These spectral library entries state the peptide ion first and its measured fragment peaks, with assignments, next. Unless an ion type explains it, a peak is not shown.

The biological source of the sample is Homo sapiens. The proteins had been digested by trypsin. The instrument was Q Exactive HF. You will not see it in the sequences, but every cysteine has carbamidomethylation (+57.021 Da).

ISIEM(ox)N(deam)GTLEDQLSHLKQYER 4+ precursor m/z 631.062
101.071 , 3 = imm(Q); 102.056 , 18 = imm(E); 110.072 , 16 = imm(H); 136.076 , 4 = imm(Y); 173.128 , 69 = a2; 175.119 , 28 = y1; 183.113 , 5 = b2-H2O; 187.143 , 13 = internal TL-CO; 197.127 , 3 = internal TL-H2O; 201.123 , 44 = b2;
215.138 , 24 = internal TL; 225.098 , 4 = internal SH; 225.122 , 3 = internal IE-H2O; 243.134 , 17 = internal IE; 244.091 , 19 = internal DQ; 259.074 , 11 = internal EM(ox)-H2O; 277.084 , 10 = internal EM(ox); 296.196 , 13 = b3-H2O; 304.160 , 4 = y2; 312.154 , 4 = internal SIE-H2O;
330.166 , 5 = internal SIE; 338.182 , 3 = internal LSH; 390.169 , 3 = internal IEM(ox); 443.245 , 3 = b4; 449.131 , 3 = internal EM(ox)N(deam)G; 449.206 , 3 = y3-H2O; 467.221 , 19 = y3; 487.265 , 17 = y7++; 530.781 , 25 = y8++; 587.323 , 34 = y9++;
595.279 , 21 = y4; 642.345 , 17 = y10-H2O++; 642.839 , 44 = y10-NH3++; 651.354 , 28 = y10++; 699.855 , 5 = y11-H2O++; 708.862 , 81 = y11++; 723.376 , 36 = y5; 764.377 , 35 = y12-H2O++; 773.384 , 100 = y12++; 799.382 , 4 = b8-CH4SO;
829.926 , 37 = y13++; 836.463 , 31 = y6; 845.373 , 18 = b8-H2O; 863.378 , 3 = b8; 880.446 , 10 = y14++; 880.940 , 12 = y14++ isotope; 899.956 , 5 = y15-H2O++; 900.442 , 12 = y15-NH3++; 908.964 , 18 = y15++; 957.464 , 11 = y16-H2O++;
957.963 , 14 = y16-NH3++; 966.475 , 25 = y16++; 973.517 , 18 = y7; 1039.988 , 3 = y17++; 1060.555 , 35 = y8; 1095.509 , 3 = y18-H2O++; 1173.628 , 9 = y9
Posterior probability: 0.98